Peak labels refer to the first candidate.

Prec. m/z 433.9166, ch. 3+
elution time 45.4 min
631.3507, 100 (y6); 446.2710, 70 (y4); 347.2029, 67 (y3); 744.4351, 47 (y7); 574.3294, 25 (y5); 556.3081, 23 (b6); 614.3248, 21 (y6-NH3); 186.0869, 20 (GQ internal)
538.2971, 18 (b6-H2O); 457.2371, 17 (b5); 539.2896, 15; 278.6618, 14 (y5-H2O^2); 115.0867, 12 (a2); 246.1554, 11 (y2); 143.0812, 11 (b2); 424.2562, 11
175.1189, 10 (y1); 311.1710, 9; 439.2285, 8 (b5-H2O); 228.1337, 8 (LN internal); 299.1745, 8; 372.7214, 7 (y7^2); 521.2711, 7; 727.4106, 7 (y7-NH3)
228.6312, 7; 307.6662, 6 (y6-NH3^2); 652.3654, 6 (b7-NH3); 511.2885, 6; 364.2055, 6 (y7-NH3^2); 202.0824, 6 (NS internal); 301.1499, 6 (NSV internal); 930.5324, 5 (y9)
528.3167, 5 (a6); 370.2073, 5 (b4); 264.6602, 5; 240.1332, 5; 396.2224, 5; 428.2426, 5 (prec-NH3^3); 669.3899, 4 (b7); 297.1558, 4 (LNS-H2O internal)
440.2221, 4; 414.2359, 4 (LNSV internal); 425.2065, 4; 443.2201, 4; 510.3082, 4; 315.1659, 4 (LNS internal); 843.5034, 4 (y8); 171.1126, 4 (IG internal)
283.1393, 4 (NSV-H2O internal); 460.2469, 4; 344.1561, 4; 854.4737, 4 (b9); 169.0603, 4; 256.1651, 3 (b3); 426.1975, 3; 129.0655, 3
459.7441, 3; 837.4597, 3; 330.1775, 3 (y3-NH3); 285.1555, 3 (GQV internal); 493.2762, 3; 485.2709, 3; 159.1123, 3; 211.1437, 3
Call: AALNSVIGQVTAR (99%)
PTMs: none | Monoisotopic mass: 1298.7306 Da | Precursor mass error: -2.1 ppm | Explained intensity: 82% | Bond coverage: 11 of 12 | Order taken from the database: none

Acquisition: The origin of the sample is Homo sapiens. Frag. method: HCD.